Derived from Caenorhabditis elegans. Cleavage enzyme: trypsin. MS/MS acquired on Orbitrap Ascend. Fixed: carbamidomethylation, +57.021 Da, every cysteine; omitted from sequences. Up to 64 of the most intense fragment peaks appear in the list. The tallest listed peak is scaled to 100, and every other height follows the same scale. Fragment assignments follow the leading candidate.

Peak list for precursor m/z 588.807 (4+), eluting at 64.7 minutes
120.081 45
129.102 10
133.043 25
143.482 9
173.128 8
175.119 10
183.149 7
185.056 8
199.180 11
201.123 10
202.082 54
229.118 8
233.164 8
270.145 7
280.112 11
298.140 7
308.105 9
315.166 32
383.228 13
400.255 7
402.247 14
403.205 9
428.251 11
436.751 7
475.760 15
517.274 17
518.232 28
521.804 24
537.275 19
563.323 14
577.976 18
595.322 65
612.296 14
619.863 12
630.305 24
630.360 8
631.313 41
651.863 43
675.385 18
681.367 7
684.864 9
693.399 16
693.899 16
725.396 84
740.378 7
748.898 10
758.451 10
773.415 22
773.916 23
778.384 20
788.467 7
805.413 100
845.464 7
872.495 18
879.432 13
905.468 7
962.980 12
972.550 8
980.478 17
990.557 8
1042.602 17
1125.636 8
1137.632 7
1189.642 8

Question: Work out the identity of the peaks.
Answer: imm. F 120.081 | imm. C(cam) 133.043 | int. SI-CO 173.128 | y1 175.119 | b2-NH3 185.056 | int. SI 201.123 | b2 202.082 | int. LD 229.118 | int. CF-CO 280.112 | b3-NH3 298.140 | int. CF 308.105 | b3 315.166 | a4 400.255 | y3 402.247 | b4 428.251 | y7^2 436.751 | y4 517.274 | y9^2 521.804 | y13^3 537.275 | y10-CH4SO^2 563.323 | y10^2 595.322 | b6-H2O 612.296 | y11-CH4SO^2 619.863 | b6 630.305 | y5 630.360 | y11^2 651.863 | y12-CH4SO^2 693.399 | y12-CH4SO^2 13C 693.899 | y12^2 725.396 | y6 758.451 | y13-CH4SO^2 773.415 | y13-CH4SO^2 13C 773.916 | y13^2 805.413 | y7 872.495 | y15^2 905.468 | y16^2 962.980 | y9 1042.602 | y10-CH4SO 1125.636 | y10 1189.642

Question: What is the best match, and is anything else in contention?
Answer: SNILDSICFIM(+15.99)GINKLDNIR - 0.99

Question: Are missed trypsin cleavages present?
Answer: Yes: after K15 (1 in all).

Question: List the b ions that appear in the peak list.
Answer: b2, b3, b4 and b6.

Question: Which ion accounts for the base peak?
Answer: m/z 805.413 is due to y13^2, that is, the last 13 residues (CFIMGINKLDNIR), charge 2+.